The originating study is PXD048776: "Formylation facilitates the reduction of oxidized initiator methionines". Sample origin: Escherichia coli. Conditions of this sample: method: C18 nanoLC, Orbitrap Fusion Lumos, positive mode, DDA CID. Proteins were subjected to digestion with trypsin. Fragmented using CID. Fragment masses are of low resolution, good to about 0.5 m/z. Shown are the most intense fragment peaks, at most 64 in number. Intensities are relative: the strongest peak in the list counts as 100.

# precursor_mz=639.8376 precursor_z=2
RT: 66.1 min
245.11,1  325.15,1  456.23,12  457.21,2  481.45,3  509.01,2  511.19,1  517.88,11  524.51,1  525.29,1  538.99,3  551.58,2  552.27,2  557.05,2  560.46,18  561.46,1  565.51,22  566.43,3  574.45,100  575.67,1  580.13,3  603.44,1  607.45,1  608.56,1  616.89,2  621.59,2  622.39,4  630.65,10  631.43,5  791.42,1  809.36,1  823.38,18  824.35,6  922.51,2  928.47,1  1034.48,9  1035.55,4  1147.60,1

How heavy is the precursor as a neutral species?
That works out to 1277.661 Da: (m/z − 1.00728) × 2.

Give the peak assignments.
456.23 (y(4)) | 823.38 (b(8)) | 1034.48 (b(10) +PN) | 517.88 (b(10)^2) | 1147.60 (b(11) +I) | 574.45 (b(11)^2) | 565.51 (b(11)-H2O^2) | 630.65 (precursor-H2O^2) | 457.21 (y(4) iso1) | 824.35 (b(8) iso1) | 1035.55 (b(10) iso1)

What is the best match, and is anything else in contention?
ADAVLHDTPNIL
Assignment confidence: high, 99%